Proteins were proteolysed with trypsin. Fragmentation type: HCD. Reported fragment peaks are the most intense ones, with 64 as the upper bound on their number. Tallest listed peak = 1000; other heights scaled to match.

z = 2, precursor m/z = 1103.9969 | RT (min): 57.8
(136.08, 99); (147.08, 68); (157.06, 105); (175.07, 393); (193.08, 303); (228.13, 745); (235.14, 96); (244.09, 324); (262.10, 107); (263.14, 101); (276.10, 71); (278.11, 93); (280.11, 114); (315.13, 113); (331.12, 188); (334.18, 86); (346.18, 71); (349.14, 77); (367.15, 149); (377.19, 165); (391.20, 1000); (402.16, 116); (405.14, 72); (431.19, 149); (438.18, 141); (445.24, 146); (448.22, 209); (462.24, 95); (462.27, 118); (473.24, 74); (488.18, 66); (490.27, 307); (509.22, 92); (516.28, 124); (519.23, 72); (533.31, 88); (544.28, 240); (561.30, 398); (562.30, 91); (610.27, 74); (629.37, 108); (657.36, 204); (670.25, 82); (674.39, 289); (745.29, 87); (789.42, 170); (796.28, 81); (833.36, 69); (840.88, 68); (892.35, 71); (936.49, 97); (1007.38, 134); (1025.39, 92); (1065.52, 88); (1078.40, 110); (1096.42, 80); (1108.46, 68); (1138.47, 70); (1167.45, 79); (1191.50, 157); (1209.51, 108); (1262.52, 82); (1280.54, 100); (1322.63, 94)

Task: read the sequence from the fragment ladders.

The uncharged mass of the precursor at m/z 1103.9969 (2+) is 2205.979 Da.

y ions: C-terminus first, starting mass water plus a proton (19.018):
y2 193.08: +174.06 = maybe S + S
y3 280.11: +87.03 = S
y4 367.15: +87.04 = S
y5 438.18: +71.03 = A
y6 509.22: +71.04 = A
y7 610.27: +101.05 = T
Beyond the last y ion, up to the whole peptide (MH+): 1596.72 = a gap of unknown composition

b-ion series, N-terminus onward, starting at 1.007 (a proton):
b2 228.13: +227.12 = a mass that would fit A + R, or L/I + N, or Q + V
b3 391.20: +163.07 = Y
b4 490.27: +99.07 = V
b5 561.30: +71.03 = A
b6 674.39: +113.09 = L/I
b7 789.42: +115.03 = D
b8 936.49: +147.07 = F
b9 1065.52: +129.03 = E
b11 1322.63: +257.11 = a mass that would fit A + W, or E + Q

From b 1322.63, y 610.27 and the neutral mass: 275.09 = a mass that would fit M(+15.99) + Q

These steps get as far as [227.12 Da]YVALDFE[257.11 Da][275.09 Da]TAASS[174.06 Da], leaving the gaps open. Mass does not tell L from I, so L stands for either.

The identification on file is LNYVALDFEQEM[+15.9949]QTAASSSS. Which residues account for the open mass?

- LN: calculated 227.127, observed 227.12
- QE: calculated 257.101, observed 257.11
- M[+15.9949]Q: calculated 275.094, observed 275.09
- SS: calculated 174.064, observed 174.06
The whole peptide comes to 2205.974 Da, against 2205.979 measured.

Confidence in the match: very strong
Interpreted peaks: 193.08 y2, 280.11 y3, 367.15 y4, 438.18 y5, 509.22 y6, 610.27 y7, 228.13 b2, 391.20 b3, 490.27 b4, 561.30 b5, 674.39 b6, 789.42 b7, 936.49 b8, 1065.52 b9, 1322.63 b11, 175.07 y2-H2O, 262.10 y3-H2O, 349.14 y4-H2O, 473.24 b4-NH3, 544.28 b5-NH3, 657.36 b6-NH3, 462.27 a4, 533.31 a5, 235.14 internal-YV-CO, 263.14 internal-YV, 276.10 internal-M[+15.9949]Q, 278.11 internal-NY, 334.18 internal-YVA, 405.14 internal-QEM[+15.9949], 448.22 internal-NYVA, 136.08 Imm-Y